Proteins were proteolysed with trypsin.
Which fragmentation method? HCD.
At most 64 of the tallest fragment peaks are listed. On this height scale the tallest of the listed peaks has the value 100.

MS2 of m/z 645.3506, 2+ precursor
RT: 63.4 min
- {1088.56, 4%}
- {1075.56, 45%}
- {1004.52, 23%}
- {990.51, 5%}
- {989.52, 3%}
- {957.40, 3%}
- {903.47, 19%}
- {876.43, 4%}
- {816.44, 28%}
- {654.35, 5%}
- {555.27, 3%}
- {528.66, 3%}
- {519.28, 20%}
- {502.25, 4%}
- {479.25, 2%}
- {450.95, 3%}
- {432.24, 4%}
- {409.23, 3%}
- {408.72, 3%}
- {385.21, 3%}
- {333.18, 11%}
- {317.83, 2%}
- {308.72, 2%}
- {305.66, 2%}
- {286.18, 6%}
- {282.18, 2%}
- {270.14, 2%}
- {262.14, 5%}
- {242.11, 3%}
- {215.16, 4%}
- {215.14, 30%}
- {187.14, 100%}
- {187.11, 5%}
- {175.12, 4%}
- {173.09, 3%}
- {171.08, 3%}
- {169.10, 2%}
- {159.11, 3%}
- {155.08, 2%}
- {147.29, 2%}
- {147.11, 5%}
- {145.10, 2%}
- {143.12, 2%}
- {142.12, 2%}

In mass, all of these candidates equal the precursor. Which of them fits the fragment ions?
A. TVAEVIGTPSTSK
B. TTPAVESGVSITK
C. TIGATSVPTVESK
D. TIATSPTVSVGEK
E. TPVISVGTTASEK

Answer: D
b and y ion matches: 2 for A, 1 for B, 3 for C, 11 for D and 1 for E.

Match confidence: near certain, 99%
Labelled peaks:
145.10 → int. AT-CO
147.11 → y1
155.08 → int. AT-H2O
159.11 → int. VS-CO
169.10 → int. VS-H2O
173.09 → int. AT
187.11 → int. VS
187.14 → a2
215.14 → b2
286.18 → b3
333.18 → y3
385.21 → int. SPTV
408.72 → y8 2+
432.24 → y4
502.25 → y5-NH3
519.28 → y5
654.35 → b7-H2O
816.44 → y8
903.47 → y9
1004.52 → y10
1075.56 → y11